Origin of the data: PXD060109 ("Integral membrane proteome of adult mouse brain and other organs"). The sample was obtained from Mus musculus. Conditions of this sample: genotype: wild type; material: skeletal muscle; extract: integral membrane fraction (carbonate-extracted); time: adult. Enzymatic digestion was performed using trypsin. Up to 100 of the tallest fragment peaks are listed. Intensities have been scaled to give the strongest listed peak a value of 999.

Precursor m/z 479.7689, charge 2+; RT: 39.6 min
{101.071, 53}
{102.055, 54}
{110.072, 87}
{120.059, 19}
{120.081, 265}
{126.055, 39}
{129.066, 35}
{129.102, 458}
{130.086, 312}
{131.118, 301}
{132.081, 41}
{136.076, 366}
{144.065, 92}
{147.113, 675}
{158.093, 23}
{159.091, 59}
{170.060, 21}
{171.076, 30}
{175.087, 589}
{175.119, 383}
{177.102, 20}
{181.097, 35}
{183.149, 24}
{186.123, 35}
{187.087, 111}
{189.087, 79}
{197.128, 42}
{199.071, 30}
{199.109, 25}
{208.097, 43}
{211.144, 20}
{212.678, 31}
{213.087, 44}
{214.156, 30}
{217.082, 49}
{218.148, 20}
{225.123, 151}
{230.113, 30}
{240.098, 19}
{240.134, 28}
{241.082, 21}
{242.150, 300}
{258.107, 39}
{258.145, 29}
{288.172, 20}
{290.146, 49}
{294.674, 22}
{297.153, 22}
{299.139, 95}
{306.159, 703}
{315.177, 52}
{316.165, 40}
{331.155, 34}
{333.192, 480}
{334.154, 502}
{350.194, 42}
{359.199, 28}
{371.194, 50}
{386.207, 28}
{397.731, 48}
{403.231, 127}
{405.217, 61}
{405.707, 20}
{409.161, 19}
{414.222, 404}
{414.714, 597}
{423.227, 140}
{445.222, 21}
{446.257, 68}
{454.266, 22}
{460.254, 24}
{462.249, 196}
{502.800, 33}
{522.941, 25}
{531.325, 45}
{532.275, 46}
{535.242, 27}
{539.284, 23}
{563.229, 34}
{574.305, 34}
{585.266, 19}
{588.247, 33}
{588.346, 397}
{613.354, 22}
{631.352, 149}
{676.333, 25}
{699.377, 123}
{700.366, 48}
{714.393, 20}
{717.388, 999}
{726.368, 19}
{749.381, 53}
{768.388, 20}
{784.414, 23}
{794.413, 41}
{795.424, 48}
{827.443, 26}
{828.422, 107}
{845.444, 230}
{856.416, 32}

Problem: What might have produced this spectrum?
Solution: IQEGKLDR
Match confidence: very strong, 99%
Competing matches: -

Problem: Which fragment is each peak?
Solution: 175.119 -> y1; 290.146 -> y2; 403.231 -> y3; 531.325 -> y4; 588.346 -> y5; 294.674 -> y5(2+); 717.388 -> y6; 359.199 -> y6(2+); 845.444 -> y7; 423.227 -> y7(2+); 242.150 -> b2; 371.194 -> b3; 784.414 -> b7; 158.093 -> y1-NH3; 386.207 -> y3-NH3; 699.377 -> y6-H2O; 700.366 -> y6-NH3; 350.194 -> y6-H2O(2+); 827.443 -> y7-H2O; 828.422 -> y7-NH3; 414.222 -> y7-H2O(2+); 414.714 -> y7-NH3(2+); 225.123 -> b2-NH3; 539.284 -> b5-NH3; 214.156 -> a2; 101.071 -> imm. Q; 102.055 -> imm. E

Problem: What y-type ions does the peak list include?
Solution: y1, y2, y3, y4, y5, y6 and y7.

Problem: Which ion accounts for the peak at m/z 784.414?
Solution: m/z 784.414 is labelled b7, which refers to the first 7 residues (IQEGKLD), charge 1+.

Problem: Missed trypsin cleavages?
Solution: No cut occurred after K5, so the count is 1.